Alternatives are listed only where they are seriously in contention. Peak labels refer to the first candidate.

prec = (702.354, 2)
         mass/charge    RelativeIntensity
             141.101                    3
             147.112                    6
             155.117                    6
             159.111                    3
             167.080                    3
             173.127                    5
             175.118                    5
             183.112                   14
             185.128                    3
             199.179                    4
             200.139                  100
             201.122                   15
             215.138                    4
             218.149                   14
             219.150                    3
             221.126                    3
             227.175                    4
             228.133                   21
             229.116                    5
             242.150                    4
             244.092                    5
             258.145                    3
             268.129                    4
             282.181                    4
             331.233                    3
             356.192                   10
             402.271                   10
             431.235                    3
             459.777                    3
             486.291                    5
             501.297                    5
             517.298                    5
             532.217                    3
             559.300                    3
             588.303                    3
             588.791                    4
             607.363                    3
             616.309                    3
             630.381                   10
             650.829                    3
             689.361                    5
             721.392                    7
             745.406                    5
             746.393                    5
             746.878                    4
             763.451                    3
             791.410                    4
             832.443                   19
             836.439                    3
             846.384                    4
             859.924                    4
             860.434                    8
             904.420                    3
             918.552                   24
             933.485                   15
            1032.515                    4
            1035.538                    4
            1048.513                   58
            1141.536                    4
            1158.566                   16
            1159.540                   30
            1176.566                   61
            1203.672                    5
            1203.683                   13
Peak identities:
y1	147.112
AI internal	185.128
a2	200.139
y2-NH3	201.122
y2	218.149
b2	228.133
DL internal	229.116
IQ internal	242.150
QD internal	244.092
y3	331.233
b3	356.192
y4	402.271
y5	517.298
y11²⁺	588.791
y6	630.381
y7	745.406
y8	832.443
y9	933.485
y10	1048.513
y11-H2O	1158.566
y11-NH3	1159.540
y11	1176.566
Proposed sequence: NIQDTSDLDAIAK
Chance of being right: 99%
Backbone bonds with an ion: 11 of 12 | Protein match: Constitutive coactivator of PPAR-gamma-like protein 1 (FAM120A, Q9NZB2) | Position in protein: 292-304 | Species: Homo sapiens | Precursor neutral mass: 1402.693 Da | Stretches of unproven order: N1-I2

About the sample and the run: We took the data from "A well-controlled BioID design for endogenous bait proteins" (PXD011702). This sample is of Homo sapiens origin. Recorded for this sample: strain: HCT116; material: cells; treatment: doxorubicin and biotin; dose: doxorubicin 1 µM; biotin 50 µM; time: 24 h; medium: McCoy's 5A with dialyzed FBS; extract: streptavidin enrichment of biotinylated proteins. For digestion, trypsin was used. Data acquired on Q Exactive. Fragment m/z values are singly charged equivalents where a charge could be assigned, and as recorded otherwise.